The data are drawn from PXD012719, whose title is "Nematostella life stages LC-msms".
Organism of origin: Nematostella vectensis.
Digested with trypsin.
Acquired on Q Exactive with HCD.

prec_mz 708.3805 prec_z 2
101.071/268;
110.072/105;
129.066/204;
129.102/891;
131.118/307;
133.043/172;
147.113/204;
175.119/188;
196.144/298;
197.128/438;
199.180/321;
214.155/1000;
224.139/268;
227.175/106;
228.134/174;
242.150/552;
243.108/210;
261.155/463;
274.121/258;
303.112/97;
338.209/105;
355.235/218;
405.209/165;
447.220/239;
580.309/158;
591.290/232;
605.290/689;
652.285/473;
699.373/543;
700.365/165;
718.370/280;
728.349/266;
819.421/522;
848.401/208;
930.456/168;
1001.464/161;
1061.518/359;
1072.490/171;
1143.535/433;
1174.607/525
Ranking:
1) QILNQTLGTGENK: very strong, 99%
Mods: none | Elemental formula: C59H102N18O22 | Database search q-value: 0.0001 | From protein: Golgi apparatus membrane protein TVP23 homolog (NEMVEDRAFT_v1g169537, A7SE47)
Peak identities:
  147.113 y1
  261.155 y2
  447.220 y4
  605.290 y6
  718.370 y7
  819.421 y8
  1061.518 y10
  1174.607 y11
  242.150 b2
  355.235 b3
  129.102 y1-H2O
  700.365 y7-H2O
  930.456 y9-NH3
  224.139 b2-H2O
  338.209 b3-NH3
  580.309 b5-NH3
  101.071 a1
  214.155 a2
  699.373 prec-H2O++
  199.180 int(IL-CO)
  227.175 int(IL)
  228.134 int(LN)
  243.108 int(NQ)